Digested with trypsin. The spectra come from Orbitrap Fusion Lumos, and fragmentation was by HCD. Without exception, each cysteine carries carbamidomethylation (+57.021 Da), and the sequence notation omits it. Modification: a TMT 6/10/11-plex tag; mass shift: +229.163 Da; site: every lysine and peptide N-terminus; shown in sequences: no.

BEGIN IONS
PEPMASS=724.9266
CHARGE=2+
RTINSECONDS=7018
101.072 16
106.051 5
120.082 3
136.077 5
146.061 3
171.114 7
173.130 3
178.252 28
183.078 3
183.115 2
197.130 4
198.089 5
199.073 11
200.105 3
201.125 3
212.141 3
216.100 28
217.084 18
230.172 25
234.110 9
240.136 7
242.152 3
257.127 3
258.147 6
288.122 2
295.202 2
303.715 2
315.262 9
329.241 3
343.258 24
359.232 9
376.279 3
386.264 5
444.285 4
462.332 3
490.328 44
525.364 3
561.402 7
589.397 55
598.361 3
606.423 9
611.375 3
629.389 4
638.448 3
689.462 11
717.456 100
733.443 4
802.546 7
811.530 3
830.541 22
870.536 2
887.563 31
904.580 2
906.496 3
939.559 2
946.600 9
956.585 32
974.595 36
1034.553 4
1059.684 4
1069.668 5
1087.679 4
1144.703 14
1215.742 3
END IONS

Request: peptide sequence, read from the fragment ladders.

The precursor m/z of 724.9266 at charge 2+ translates to a neutral mass of 1447.839 Da.

b series from the N-terminal end, starting value H+ (1.007):
b1 343.258: +342.251 = L/I with the terminal +229.16
b2 490.328: +147.070 = F
b3 589.397: +99.069 = V
b4 717.456: +128.059 = Q
b5 830.541: +113.085 = L/I
b6 887.563: +57.022 = G
b7 974.595: +87.032 = S
b8 1087.679: +113.084 = L/I
b9 1144.703: +57.024 = G
b10 1215.742: +71.039 = A
Delta (MH+ - H2O - last b): 215.09 = a gap, perhaps N + T, or Q + S

Reading, N- to C-terminus: LFVQLGSLGA[215.09 Da] (unresolved stretches are given as masses). L stands for leucine or isoleucine, which have the same mass.

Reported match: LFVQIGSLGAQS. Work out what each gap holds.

Gap 215.09 -> QS (215.091)
Whole peptide: calculated 1447.824 Da, measured 1447.839.

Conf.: 0.99
Ion assignments: b4 = 717.456; b3 = 589.397; b2 = 490.328; b7 = 974.595; b7-H2O = 956.585; b6 = 887.563; y2-H2O = 216.100; whole tag = 230.172; b1 = 343.258; b5 = 830.541; y2-NH3 = 217.084; Q immonium = 101.072; b9 = 1144.703; a4 = 689.462; a1 = 315.262; a7 = 946.600; y2 = 234.110; a3 = 561.402; a5 = 802.546; int(IG) = 171.114; int(IGS-H2O) = 240.136; int(IGS) = 258.147; y1 = 106.051; b8-H2O = 1069.668; a8 = 1059.684; b8 = 1087.679; int(AQ) = 200.105; b10 = 1215.742; int(QI) = 242.152; int(GAQ) = 257.127; int(SL-CO) = 173.130; a2 = 462.332; int(SL) = 201.125; F immonium = 120.082; y3-NH3 = 288.122; b6-NH3 = 870.536; int(SL-H2O) = 183.115